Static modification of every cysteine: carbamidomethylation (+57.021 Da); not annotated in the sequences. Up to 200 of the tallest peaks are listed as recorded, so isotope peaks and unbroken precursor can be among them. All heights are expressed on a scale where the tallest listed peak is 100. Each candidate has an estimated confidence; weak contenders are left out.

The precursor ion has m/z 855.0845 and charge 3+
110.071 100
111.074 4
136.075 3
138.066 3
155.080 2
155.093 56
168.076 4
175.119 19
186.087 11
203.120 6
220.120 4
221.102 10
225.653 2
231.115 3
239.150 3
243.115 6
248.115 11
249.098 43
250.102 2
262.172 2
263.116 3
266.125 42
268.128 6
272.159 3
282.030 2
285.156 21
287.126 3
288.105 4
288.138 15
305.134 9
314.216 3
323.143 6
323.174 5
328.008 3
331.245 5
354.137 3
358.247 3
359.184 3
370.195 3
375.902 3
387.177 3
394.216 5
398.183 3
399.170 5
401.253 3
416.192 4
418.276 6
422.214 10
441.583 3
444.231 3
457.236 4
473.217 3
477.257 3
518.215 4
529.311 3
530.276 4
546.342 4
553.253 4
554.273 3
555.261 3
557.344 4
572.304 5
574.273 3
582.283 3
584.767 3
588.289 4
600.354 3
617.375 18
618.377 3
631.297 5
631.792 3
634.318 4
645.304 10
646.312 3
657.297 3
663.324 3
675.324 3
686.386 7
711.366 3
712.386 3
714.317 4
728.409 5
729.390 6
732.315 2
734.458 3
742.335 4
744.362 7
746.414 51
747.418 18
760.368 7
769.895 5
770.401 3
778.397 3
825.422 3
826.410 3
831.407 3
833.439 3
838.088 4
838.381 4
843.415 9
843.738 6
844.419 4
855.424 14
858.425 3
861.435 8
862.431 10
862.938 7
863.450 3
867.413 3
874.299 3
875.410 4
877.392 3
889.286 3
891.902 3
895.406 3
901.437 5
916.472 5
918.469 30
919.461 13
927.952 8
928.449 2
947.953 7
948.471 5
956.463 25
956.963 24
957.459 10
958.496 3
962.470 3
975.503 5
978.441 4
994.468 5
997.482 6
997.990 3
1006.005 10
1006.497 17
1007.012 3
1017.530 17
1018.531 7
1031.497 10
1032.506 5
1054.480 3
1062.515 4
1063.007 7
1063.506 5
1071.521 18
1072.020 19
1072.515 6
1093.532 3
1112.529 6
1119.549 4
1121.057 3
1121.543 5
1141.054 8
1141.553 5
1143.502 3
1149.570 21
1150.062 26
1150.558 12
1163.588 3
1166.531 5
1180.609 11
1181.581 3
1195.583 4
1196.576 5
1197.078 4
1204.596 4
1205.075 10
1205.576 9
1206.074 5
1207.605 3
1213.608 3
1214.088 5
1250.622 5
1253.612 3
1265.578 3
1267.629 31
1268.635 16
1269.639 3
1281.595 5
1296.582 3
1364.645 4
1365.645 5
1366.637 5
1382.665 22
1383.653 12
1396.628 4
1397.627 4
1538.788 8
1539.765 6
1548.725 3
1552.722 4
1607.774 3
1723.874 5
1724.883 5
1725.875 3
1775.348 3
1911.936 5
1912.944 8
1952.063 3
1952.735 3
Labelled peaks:
- 175.119: y1 +R
- 331.245: y2 +K[+28.0313]
- 418.276: y3 +S
- 546.342: y4 +Q
- 617.375: y5 +A
- 746.414: y6 +E
- 861.435: y7 +D
- 918.469: y8 +G
- 1017.530: y9 +V
- 1180.609: y10 +Y
- 1267.629: y11 +S
- 634.318: y11++
- 1382.665: y12 +D
- 1538.788: y13 +K[+28.0313]
- 769.895: y13++
- 1723.874: y15 +GQ
- 862.431: y15++
- 927.952: y16++ +M
- 1911.936: y17 +G
- 956.463: y17++
- 1006.005: y18++ +V
- 1071.521: y19++ +M
- 1121.057: y20++ +V
- 1149.570: y21++ +G
- 1213.608: y22++ +Q
- 266.125: b2 +HQ
- 323.143: b3 +G
- 422.214: b4 +V
- 553.253: b5 +M
- 1181.581: b11
- 314.216: y2-NH3
- 401.253: y3-NH3
- 529.311: y4-NH3
- 600.354: y5-NH3
- 728.409: y6-H2O
- 729.390: y6-NH3
- 843.415: y7-H2O
- 901.437: y8-NH3
- 582.283: y10-NH3++
- 1250.622: y11-NH3
- 1364.645: y12-H2O
- 825.422: y14-NH3++
- 947.953: y17-NH3++
- 997.482: y18-NH3++
- 1062.515: y19-H2O++
- 1063.007: y19-NH3++
- 1112.529: y20-NH3++
- 1141.054: y21-NH3++
- 1204.596: y22-H2O++
- 1205.075: y22-NH3++
- 248.115: b2-H2O
- 249.098: b2-NH3
- 305.134: b3-H2O
- 268.128: b5-H2O++
- 1163.588: b11-H2O
- 1365.645: b13-H2O
- 186.087: QG internal
- 203.120: VM-CO internal
- 231.115: VM internal
- 272.159: K[+28.0313]D internal
- 285.156: QGV internal
- 288.138: GVM internal
- 110.071: imm. H
- 136.075: imm. Y
- 111.074: imm. H 13C
- 250.102: b2-NH3 13C
- 618.377: y5 13C
- 747.418: y6 13C
- 770.401: y13++ 13C
- 844.419: y7-H2O 13C
- 862.938: y15++ 13C
- 928.449: y16++ 13C
- 956.963: y17++ 13C
- 957.459: y17++ 13C2
- 997.990: y18-NH3++ 13C
- 1018.531: y9 13C
- 1063.506: y19-NH3++ 13C
- 1072.020: y19++ 13C
- 1072.515: y19++ 13C2
- 1141.553: y21-NH3++ 13C
- 1150.062: y21++ 13C
- 1150.558: y21++ 13C2
- 1205.576: y22-NH3++ 13C
- 1206.074: y22-NH3++ 13C2
- 1268.635: y11 13C
- 1269.639: y11 13C2
- 1366.637: b13-H2O 13C
- 1724.883: y15 13C
- 1725.875: y15 13C2
- 1912.944: y17 13C
Candidate: HQGVMVGMGQK[+28.0313]DSYVGDEAQSK[+28.0313]R
Assignment confidence: very likely
Formula: C107H175N33O36S2
Monoisotopic mass: 2562.2319 Da
Intensity explained: 66%
Bonds covered: 21 of 22
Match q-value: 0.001
Residues the ladder does not order: G9-Q10

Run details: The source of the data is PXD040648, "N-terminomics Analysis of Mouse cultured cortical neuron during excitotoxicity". The sample is from Mus musculus. The sample: strain: C57BL/6; material: primary cortical neurons (embryonic, 7 days in vitro); medium: neurobasal medium with B27; extract: N-terminal peptide enrichment (TAILS); fraction: fraction 2. The digest was prepared with trypsin. Note that the data were acquired on LTQ Orbitrap with HCD fragmentation.